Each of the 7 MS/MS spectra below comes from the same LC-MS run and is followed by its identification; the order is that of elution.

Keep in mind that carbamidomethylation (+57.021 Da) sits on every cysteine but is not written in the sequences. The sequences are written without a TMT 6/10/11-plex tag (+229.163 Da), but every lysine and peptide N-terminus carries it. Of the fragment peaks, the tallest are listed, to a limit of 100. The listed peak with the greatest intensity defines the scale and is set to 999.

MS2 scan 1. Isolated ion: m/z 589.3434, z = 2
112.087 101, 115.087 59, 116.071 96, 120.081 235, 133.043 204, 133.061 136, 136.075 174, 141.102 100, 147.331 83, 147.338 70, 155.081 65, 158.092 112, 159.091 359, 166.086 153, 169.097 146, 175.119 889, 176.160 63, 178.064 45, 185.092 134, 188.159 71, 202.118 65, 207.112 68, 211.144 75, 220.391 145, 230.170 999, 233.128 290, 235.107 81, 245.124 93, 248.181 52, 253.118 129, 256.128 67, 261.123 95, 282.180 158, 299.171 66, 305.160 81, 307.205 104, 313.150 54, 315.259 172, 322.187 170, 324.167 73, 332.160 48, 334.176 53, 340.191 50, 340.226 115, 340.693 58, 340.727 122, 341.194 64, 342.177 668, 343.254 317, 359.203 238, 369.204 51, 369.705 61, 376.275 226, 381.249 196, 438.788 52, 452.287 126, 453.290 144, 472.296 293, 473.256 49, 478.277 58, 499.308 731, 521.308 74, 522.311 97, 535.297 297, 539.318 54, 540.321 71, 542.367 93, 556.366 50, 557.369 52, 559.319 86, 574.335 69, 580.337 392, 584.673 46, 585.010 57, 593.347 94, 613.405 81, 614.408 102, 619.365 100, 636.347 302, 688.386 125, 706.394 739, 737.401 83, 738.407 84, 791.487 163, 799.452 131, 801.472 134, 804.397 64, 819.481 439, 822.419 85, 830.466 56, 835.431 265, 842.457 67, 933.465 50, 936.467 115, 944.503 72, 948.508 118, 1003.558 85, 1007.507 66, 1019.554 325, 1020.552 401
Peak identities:
- 112.087: imm R-NH3
- 120.081: imm F
- 158.092: y1-NH3
- 175.119: y1
- 230.170: whole tag
- 245.124: y2-NH3
- 315.259: a1
- 341.194: y3-H2O
- 342.177: y3-NH3
- 343.254: b1
- 359.203: y3
- 472.296: b2
- 559.319: y5
- 580.337: parent-H2O 2+
- 619.365: b3
- 688.386: b4-H2O
- 706.394: b4
- 791.487: a5
- 801.472: b5-H2O
- 819.481: b5
- 835.431: y7
- 1003.558: b7
Ranking: {"LEFSIPSR": 0.98}

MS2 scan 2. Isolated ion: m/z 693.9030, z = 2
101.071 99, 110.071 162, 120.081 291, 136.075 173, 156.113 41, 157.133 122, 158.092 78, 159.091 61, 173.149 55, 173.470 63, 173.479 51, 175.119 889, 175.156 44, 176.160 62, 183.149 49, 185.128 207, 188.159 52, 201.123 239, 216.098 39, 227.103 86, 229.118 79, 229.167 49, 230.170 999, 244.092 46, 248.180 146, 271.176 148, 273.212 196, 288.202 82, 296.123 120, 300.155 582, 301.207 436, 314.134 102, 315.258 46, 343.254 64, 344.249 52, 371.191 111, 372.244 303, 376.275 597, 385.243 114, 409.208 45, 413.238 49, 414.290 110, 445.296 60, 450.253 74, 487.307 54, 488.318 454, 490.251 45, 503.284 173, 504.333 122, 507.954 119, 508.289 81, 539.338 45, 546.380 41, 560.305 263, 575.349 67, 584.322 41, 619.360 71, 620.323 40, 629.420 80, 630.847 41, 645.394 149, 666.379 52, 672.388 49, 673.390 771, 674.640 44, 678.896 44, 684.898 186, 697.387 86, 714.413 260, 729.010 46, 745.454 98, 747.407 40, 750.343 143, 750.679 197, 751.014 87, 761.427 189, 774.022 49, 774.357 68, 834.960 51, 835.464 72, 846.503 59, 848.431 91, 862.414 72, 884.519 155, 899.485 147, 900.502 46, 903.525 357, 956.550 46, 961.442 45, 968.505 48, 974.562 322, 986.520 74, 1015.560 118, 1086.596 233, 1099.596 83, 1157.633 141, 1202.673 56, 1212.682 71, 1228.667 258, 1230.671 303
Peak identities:
- 158.092: y1-NH3
- 175.119: y1
- 230.170: whole tag
- 271.176: y2-NH3
- 273.212: a1
- 288.202: y2
- 296.123: internal-PES-H2O
- 301.207: b1
- 314.134: internal-PES
- 344.249: a2
- 372.244: b2
- 488.318: y4
- 503.284: b3
- 560.305: b4
- 645.394: a5
- 673.390: b5
- 684.898: parent-H2O 2+
- 697.387: y6-NH3
- 714.413: y6
- 884.519: y8
- 899.485: b7
- 968.505: b8-H2O
- 986.520: b8
- 1015.560: y9
- 1086.596: y10
- 1099.596: b9
- 1212.682: b10
Ranking: {"AAMGIPESLIR": 0.99}

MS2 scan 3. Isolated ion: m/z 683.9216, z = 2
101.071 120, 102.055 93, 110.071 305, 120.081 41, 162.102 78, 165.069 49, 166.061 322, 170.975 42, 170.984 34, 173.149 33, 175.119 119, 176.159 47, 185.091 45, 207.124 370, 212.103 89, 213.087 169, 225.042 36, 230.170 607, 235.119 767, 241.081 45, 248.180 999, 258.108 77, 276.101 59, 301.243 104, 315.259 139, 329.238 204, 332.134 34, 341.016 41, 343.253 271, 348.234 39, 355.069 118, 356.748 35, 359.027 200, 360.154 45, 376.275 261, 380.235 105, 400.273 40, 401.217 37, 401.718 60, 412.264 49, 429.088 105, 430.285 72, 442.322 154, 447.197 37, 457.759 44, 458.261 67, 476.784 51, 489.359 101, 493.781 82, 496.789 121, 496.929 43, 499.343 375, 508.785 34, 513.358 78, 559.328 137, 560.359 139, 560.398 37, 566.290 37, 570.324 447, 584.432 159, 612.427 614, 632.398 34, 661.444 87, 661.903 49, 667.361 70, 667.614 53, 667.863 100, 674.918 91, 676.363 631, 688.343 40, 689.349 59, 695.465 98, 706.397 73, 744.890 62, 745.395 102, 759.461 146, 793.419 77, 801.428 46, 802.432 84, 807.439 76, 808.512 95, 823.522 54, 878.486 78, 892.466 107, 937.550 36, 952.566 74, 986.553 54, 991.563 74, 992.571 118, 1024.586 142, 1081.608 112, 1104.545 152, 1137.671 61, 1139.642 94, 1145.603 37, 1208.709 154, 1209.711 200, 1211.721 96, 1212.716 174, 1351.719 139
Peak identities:
- 102.055: imm E
- 120.081: imm F
- 230.170: whole tag
- 315.259: a1
- 343.253: b1
- 376.275: y1
- 430.285: b2
- 489.359: y2
- 559.328: b3
- 560.398: y3
- 661.444: y4
- 674.918: parent-H2O 2+
- 706.397: b4
- 807.439: b5
- 808.512: y5
- 878.486: b6
- 937.550: y6
- 991.563: b7
- 1024.586: y7
Ranking: {"LSEFTALK": 0.90}

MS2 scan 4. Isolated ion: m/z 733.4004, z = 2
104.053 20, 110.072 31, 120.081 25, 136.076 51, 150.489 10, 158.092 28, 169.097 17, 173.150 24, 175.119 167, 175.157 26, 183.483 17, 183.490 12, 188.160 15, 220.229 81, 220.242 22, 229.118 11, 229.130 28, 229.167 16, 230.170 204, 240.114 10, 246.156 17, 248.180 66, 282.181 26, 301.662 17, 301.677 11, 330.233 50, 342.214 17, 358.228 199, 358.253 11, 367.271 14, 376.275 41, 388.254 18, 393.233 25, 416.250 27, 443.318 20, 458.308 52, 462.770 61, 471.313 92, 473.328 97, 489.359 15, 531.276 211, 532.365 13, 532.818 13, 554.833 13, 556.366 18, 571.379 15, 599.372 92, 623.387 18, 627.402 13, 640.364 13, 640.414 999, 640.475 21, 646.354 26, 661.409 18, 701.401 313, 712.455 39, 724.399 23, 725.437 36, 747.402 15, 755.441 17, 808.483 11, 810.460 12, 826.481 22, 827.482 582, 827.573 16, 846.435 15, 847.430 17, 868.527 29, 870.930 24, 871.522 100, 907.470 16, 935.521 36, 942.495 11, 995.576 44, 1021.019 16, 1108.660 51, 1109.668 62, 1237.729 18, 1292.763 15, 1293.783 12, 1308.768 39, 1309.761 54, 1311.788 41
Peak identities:
- 104.053: imm M
- 120.081: imm F
- 230.170: whole tag
- 376.275: y1
- 388.254: a1
- 416.250: b1
- 473.328: y2
- 531.276: b2
- 556.366: y3-CH4SO
- 627.402: y4-CH4SO
- 701.401: parent-CH4SO 2+
- 724.399: parent-H2O 2+
- 846.435: b5
- 871.522: y6-CH4SO
- 935.521: y6
Ranking: {"WDPFAM(ox)PK": 0.90}
Likely also present: QLQLDPALIAR (2+, m/z 733.95): y1 175.119, y2 246.156, b2 471.313, b3 599.372, y6 640.414, b4 712.455, y7 755.441, b5 827.482, y8 868.527, b7 995.576, b8 1108.660, y10 1109.668

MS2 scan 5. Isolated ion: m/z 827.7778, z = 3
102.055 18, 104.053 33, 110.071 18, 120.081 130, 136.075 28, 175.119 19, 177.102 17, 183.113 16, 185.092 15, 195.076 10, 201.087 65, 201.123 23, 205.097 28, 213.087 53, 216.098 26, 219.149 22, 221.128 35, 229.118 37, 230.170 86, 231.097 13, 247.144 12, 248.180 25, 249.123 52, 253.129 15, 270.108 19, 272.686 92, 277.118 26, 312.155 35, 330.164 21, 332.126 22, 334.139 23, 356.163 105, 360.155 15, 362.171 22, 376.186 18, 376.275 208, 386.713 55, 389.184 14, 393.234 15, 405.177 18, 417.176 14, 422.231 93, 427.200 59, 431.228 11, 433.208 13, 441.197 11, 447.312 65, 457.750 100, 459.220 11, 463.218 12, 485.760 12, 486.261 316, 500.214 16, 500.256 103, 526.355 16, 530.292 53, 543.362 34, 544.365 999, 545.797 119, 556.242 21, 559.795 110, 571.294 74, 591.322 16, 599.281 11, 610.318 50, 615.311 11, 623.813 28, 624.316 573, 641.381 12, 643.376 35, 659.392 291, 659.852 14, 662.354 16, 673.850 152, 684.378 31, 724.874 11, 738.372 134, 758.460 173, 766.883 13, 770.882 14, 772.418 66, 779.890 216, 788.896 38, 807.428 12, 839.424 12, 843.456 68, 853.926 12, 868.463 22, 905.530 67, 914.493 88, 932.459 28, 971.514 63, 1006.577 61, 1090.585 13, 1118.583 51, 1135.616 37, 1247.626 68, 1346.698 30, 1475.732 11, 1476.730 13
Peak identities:
- 102.055: imm E
- 110.071: imm H
- 120.081: imm F
- 136.075: imm Y
- 177.102: internal-GF-CO
- 185.092: internal-DP-CO
- 201.087: internal-EA
- 201.123: internal-EV-CO
- 205.097: internal-GF
- 213.087: internal-DP
- 219.149: internal-FV-CO
- 221.128: internal-TF-CO
- 229.118: internal-EV
- 230.170: whole tag
- 231.097: internal-ET
- 247.144: internal-FV
- 249.123: internal-TF
- 272.686: y3 2+
- 277.118: internal-FE
- 312.155: internal-VDP
- 330.164: internal-VET
- 334.139: internal-GFE
- 362.171: internal-FVD
- 376.186: internal-FEV
- 376.275: y1
- 386.713: b4 2+
- 393.234: b1
- 405.177: internal-AGFE
- 422.231: b5 2+
- 433.208: internal-GFEV
- 447.312: y2
- 457.750: b6 2+
- 459.220: internal-FVDP
- 463.218: internal-TFVD
- 486.261: b7 2+
- 526.355: y3-H2O
- 530.292: b2
- 544.365: y3
- 559.795: b8 2+
- 615.311: b9-H2O 2+
- 624.316: b9 2+
- 641.381: y4-H2O
- 643.376: b3
- 659.392: y4
- 673.850: b10 2+
- 738.372: b11 2+
- 758.460: y5
- 772.418: b4
- 779.890: b12-H2O 2+
- 788.896: b12 2+
- 843.456: b5
- 905.530: y6
- 914.493: b6
- 971.514: b7
- 1006.577: y7
- 1090.585: a8
- 1118.583: b8
- 1135.616: y8
- 1247.626: b9
- 1346.698: b10
- 1475.732: b11
- 1476.730: b11 iso1
Ranking: {"YHLEAAGFEVETFVDPAK": 0.99}

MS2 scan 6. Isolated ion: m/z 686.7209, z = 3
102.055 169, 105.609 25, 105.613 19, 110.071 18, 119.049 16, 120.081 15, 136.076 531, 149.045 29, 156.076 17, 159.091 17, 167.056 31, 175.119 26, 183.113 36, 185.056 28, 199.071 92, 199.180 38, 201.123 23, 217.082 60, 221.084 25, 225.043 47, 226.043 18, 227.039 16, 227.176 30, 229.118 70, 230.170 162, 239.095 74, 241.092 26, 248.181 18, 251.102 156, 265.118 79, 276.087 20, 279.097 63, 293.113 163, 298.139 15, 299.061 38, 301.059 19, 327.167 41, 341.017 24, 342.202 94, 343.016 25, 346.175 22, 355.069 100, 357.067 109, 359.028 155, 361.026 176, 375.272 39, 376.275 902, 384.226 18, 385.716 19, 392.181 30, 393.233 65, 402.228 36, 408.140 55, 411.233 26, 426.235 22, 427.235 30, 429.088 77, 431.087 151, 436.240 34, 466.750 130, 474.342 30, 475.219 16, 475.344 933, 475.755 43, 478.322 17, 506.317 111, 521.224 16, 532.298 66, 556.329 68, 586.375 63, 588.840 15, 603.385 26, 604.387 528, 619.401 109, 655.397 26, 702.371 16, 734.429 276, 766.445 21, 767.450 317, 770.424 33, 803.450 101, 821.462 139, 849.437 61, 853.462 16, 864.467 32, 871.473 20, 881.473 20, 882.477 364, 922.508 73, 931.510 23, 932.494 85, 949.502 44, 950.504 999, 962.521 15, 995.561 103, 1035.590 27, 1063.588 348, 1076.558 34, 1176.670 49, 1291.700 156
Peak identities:
- 102.055: imm E
- 136.076: imm Y
- 199.071: internal-SE-H2O
- 199.180: internal-IL-CO
- 201.123: internal-LD-CO
- 217.082: internal-SE
- 227.176: internal-IL
- 229.118: internal-LD
- 230.170: whole tag
- 251.102: internal-DY-CO
- 265.118: internal-YE-CO
- 279.097: internal-DY
- 293.113: internal-YE
- 342.202: internal-ILD
- 376.275: y1
- 384.226: y4 2+
- 392.181: internal-LDY
- 393.233: b1
- 408.140: internal-DYE
- 475.344: y2
- 478.322: a2
- 506.317: b2
- 521.224: internal-LDYE
- 586.375: y3-H2O
- 604.387: y3
- 619.401: b3
- 734.429: b4
- 767.450: y4
- 803.450: b5-H2O
- 821.462: b5
- 864.467: y5-H2O
- 882.477: y5
- 922.508: a6
- 932.494: b6-H2O
- 950.504: b6
- 995.561: y6
- 1035.590: a7
- 1063.588: b7
- 1176.670: b8
- 1291.700: b9
Ranking: {"YILDSEILDYEVK": 0.99}

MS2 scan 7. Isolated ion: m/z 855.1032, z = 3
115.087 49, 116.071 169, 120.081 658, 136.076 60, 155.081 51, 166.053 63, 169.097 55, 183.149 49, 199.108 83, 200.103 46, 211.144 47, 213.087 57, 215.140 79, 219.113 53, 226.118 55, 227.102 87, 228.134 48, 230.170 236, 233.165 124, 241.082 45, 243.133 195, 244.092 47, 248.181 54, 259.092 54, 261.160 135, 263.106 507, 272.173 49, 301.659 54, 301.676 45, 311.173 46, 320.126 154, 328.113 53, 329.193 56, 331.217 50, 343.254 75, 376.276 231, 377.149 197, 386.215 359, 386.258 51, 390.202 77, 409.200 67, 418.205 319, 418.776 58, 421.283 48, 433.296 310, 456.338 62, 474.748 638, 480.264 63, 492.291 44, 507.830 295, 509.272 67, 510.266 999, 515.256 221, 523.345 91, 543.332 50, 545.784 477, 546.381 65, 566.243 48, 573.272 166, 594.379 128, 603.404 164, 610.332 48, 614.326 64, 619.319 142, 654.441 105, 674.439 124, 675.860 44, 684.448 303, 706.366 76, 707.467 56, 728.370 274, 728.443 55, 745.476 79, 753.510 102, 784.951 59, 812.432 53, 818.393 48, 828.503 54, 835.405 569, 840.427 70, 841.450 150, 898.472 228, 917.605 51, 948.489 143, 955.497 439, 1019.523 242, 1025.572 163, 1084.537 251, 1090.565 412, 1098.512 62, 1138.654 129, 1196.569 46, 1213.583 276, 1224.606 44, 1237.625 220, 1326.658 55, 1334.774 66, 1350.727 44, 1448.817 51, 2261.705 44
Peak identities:
- 116.071: y1
- 120.081: imm F
- 136.076: imm Y
- 228.134: internal-GGL
- 230.170: whole tag
- 244.092: internal-EGG
- 272.173: y2
- 329.193: y3
- 386.215: y4
- 390.202: internal-FLE
- 480.264: b2
- 515.256: y5
- 614.326: y6
- 706.366: b4
- 728.370: y7
- 835.405: b5
- 841.450: y8
- 898.472: y9
- 948.489: b6
- 955.497: y10
- 1019.523: b7
- 1084.537: y11
- 1090.565: b8
- 1196.569: y12-NH3
- 1213.583: y12
- 1224.606: b21 2+
- 1237.625: b9
- 1326.658: y13
- 1350.727: b10
Ranking: {"YSPEELAAFLEEGGLNVEGGRP": 0.99}
Likely also present: TPIIVTM(ox)LTGPQAVDQALFGEDGAAAGLGK (4+, m/z 854.72): y1 376.276, y2 433.296, y3 546.381, y4 603.404, b4 654.441, y5 674.439, y6 745.476, b5 753.510

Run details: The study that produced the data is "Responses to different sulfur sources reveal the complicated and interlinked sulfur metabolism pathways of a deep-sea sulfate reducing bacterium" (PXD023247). This one is from Oceanidesulfovibrio marinus. Recorded for this sample: run type: fraction series; strain: CS1; material: cells. Digested with trypsin. Note that the data were acquired on Q Exactive Plus with HCD fragmentation.